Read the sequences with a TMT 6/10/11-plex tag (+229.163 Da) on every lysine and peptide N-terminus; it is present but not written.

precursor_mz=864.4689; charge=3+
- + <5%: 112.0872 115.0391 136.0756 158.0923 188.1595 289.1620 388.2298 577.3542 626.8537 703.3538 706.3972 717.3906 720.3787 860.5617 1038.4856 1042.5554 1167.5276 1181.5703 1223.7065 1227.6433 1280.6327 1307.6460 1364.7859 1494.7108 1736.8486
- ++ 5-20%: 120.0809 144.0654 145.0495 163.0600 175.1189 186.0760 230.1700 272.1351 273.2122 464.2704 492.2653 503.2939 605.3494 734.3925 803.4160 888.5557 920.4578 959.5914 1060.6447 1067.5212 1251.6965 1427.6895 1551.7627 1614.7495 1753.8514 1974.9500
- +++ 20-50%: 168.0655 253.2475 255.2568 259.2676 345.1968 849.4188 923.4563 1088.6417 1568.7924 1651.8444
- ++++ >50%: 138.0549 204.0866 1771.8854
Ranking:
#1 KTAEAEYLANPLDVDNLTR	0.90
Molecular formula: C108[13C]8H189N27[15N]2O37 | Intensity explained: 16% | Bonds covered: 9 of 18 | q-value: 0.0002 | Protein's organism: Pisum sativum | Precursor neutral mass: 2590.385 Da
Peak labels:
| m/z | ion |
|---|---|
| 175.1189 | y1 |
| 503.2939 | y4 |
| 717.3906 | y6 |
| 1042.5554 | y9 |
| 1227.6433 | y11 |
| 888.5557 | b4 |
| 959.5914 | b5 |
| 1088.6417 | b6 |
| 1251.6965 | b7 |
| 1364.7859 | b8 |
| 158.0923 | y1-NH3 |
| 860.5617 | a4 |
| 1060.6447 | a6 |
| 1223.7065 | a7 |
| 112.0872 | imm. R-NH3 |
| 136.0756 | imm. Y |
| 230.1700 | whole tag |

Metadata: The sample was sourced from Lathyrus oleraceus subsp. oleraceus. Experimental condition: material: seed protein isolate. The digesting enzyme was trypsin. Spectra were acquired on Q Exactive.